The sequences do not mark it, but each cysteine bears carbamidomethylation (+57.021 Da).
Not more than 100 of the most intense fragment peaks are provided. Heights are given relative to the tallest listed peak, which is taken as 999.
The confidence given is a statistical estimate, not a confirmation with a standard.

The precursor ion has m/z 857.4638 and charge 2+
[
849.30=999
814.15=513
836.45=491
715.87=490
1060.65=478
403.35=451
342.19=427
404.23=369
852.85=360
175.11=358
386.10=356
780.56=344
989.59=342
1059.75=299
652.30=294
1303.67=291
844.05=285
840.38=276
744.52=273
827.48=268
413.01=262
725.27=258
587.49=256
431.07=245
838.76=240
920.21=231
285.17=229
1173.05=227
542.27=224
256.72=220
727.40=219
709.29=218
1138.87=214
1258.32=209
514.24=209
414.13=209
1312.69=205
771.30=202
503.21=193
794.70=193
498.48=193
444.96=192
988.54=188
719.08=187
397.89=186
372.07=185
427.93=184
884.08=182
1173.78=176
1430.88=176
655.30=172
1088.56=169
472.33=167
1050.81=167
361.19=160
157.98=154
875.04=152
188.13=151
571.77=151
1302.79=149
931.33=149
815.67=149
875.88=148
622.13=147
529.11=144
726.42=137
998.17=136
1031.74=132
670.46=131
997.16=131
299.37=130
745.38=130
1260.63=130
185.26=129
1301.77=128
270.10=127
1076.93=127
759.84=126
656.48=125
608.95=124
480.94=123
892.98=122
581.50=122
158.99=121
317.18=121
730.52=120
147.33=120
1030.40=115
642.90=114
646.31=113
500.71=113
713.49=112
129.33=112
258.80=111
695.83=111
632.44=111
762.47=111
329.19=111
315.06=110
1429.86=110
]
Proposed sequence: [Carbamyl]-LQGAEIAMINKVPMR, probability 90%
Modified residues: carbamylation on the N-terminus; Chemical formula: C73H128N22O21S2; Precursor mass error: +3.8 ppm; Explained intensity: 20%; Bond coverage: 9 of 14; Observed mass: 1712.913 Da; Stretches of unproven order: L1-Q2, M8-I9, N10-V12, P13-M14
Peak identities: 175.11 (y1), 403.35 (y3), 744.52 (y6), 988.54 (y8), 1059.75 (y9), 1301.77 (y11), 1429.86 (y13), 715.87 (y13++), 285.17 (b2), 342.19 (b3), 542.27 (b5), 655.30 (b6), 727.40 (y6-NH3), 514.24 (a5), 840.38 (b8-NH3 or y7-NH3), 745.38 (y6 13C)

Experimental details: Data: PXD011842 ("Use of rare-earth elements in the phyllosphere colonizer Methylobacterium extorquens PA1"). Sample: Methylorubrum extorquens PA1. Sample details: strain: PA1; material: bacterial cells. Digest: trypsin. Measured on Orbitrap Fusion (HCD). Expect fragment mass errors of up to 0.5 m/z.